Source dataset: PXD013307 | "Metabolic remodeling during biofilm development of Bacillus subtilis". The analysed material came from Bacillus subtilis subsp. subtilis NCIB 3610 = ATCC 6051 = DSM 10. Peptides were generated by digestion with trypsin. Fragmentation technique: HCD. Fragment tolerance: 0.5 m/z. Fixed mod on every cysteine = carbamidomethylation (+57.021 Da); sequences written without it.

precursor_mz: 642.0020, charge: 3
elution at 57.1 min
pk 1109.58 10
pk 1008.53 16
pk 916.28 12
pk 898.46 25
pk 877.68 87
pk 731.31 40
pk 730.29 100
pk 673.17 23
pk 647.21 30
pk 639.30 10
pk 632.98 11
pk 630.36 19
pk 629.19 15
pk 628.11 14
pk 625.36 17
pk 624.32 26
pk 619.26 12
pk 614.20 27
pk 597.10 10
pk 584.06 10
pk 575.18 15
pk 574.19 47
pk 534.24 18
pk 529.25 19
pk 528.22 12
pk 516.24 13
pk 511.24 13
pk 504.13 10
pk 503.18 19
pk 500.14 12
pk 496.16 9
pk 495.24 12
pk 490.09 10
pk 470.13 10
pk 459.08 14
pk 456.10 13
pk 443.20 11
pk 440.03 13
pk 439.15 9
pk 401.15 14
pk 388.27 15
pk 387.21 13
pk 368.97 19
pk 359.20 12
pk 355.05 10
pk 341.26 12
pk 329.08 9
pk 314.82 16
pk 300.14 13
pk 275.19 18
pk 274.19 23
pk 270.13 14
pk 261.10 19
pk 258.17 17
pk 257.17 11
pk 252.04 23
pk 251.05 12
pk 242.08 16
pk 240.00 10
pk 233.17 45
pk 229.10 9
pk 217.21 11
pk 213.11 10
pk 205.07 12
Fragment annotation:
ion	m/z
y7	730.29
y8	877.68
y5	574.19
a2	233.17
y7 13C	731.31
b6	647.21
y6	673.17
b2	261.10
y4	503.18
b5	534.24
y9	1008.53
y5 13C	575.18
y3	388.27
b6-H2O	629.19
b4-H2O or b9++	459.08
b5-H2O	516.24
b9	916.28
y2-H2O	257.17
y12++	639.30
y10	1109.58
Possible peptides:
#1 IFSEGLPATMFGVADIQK (confidence 99%)
Monoisotopic mass: 1922.9812 Da
Intensity explained: 47%
Protein: Uncharacterized protein YurT (yurT, O32161)
Taxon: Bacillus subtilis
Residues whose order the peaks leave open: I1-F2, S3-G5, P7-A8, I16-K18